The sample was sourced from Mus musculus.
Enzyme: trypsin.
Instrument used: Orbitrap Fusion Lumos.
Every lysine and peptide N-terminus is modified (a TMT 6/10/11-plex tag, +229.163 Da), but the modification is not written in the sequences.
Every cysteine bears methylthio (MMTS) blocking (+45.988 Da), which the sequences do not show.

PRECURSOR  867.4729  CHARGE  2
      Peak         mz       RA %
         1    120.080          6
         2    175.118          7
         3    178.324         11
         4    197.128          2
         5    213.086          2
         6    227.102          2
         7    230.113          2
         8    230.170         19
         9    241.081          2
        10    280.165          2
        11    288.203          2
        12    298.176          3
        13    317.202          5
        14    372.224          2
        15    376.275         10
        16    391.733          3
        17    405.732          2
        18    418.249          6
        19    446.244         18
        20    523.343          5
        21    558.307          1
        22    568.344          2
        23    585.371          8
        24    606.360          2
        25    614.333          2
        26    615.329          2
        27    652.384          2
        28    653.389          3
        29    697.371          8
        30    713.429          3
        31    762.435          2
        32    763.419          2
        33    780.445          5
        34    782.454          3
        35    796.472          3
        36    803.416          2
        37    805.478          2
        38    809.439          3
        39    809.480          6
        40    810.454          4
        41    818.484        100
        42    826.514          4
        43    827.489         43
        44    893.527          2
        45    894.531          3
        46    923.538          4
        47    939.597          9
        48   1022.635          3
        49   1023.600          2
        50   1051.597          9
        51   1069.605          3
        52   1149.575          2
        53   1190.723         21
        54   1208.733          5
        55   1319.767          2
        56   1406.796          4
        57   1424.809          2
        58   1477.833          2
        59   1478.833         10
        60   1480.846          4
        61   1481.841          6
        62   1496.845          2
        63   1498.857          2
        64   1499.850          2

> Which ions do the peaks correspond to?
p-H3PO4++ 818.484, y11-H3PO4+ 1190.723, cleaved tag 230.170, b2+ 446.244, y8+ 939.597, b8-H3PO4+ 1051.597, y5+ 585.371, b5-H3PO4+ 697.371, y1+ 175.118, y7-NH3+ 809.480, a2+ 418.249, b1+ 317.202, b7-H3PO4+ 923.538, y7+ 826.514, b6-H3PO4+ 810.454, y6+ 713.429, internal-PVT 298.176, y9-H3PO4+ 1022.635, y5-NH3+ 568.344, b4+ 614.333, internal-PV 197.128, y12-H3PO4+ 1319.767, internal-PVT-H2O 280.165, y3-NH3+ 372.224, y2+ 288.203, internal-EP 227.102, b8+ 1149.575

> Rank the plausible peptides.
SEPAT[Phospho]LLQPVTIR (99%)

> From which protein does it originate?
Myosin-binding protein C, fast-type (Mybpc2, Q5XKE0), residues 815 to 827.